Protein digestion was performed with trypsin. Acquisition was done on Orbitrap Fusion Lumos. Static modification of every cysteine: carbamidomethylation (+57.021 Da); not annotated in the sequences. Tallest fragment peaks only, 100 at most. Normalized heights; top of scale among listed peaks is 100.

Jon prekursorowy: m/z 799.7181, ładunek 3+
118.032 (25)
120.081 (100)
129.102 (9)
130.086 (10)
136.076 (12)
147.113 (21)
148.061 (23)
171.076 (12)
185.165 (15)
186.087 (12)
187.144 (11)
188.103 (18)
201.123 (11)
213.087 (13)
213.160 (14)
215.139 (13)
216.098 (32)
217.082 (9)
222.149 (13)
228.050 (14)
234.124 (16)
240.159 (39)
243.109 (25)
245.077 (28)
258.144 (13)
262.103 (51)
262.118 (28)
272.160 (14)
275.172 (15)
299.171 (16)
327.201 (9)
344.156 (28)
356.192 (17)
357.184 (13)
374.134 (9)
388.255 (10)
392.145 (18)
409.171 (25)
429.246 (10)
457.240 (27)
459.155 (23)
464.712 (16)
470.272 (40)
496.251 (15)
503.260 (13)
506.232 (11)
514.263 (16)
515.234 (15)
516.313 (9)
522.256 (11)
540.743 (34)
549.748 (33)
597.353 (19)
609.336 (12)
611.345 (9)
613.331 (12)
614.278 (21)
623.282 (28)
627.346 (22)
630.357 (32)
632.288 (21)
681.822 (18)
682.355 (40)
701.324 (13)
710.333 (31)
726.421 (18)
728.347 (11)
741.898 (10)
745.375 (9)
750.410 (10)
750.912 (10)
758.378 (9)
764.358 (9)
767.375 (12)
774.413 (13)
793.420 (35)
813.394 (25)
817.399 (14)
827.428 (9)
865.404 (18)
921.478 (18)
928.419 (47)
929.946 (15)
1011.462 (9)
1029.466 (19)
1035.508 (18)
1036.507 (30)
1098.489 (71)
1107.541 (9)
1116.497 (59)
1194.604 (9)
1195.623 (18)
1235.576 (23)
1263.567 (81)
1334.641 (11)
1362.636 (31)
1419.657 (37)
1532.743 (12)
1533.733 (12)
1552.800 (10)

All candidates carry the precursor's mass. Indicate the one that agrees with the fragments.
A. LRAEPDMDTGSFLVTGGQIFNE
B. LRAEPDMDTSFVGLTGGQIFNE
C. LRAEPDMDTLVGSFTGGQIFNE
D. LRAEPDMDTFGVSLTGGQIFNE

Answer: B
Matching the b and y ions to the spectrum gives 15 for A, 23 for B, 15 for C and 17 for D.

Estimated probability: 0.99
Peak assignments: 120.081 [imm. F], 148.061 [y1], 186.087 [internal GQ], 187.144 [internal LT-CO], 213.087 [internal PD], 215.139 [internal LT], 216.098 [internal TGG], 217.082 [internal DT], 234.124 [internal FN-CO], 243.109 [internal GGQ], 245.077 [y2-NH3], 262.103 [y2], 262.118 [internal FN], 272.160 [internal GLT], 299.171 [internal GQI], 344.156 [internal TGGQ], 356.192 [internal GGQI], 392.145 [y3-NH3], 409.171 [y3], 459.155 [internal PDMD], 464.712 [b8^2], 470.272 [b4], 503.260 [internal QIFN], 506.232 [b9-H2O^2], 515.234 [b9^2], 522.256 [y4], 549.748 [b10-H2O^2], 623.282 [b11-H2O^2], 632.288 [b11^2], 681.822 [b12^2], 682.355 [b6], 701.324 [b13-H2O^2], 710.333 [b13^2], 764.358 [y7], 813.394 [b7], 817.399 [b15^2], 865.404 [y8], 928.419 [b8], 1011.462 [b9-H2O], 1029.466 [b9], 1035.508 [y10], 1098.489 [b10-H2O], 1116.497 [b10], 1235.576 [a11], 1263.567 [b11], 1334.641 [a12], 1362.636 [b12], 1419.657 [b13], 1532.743 [b14]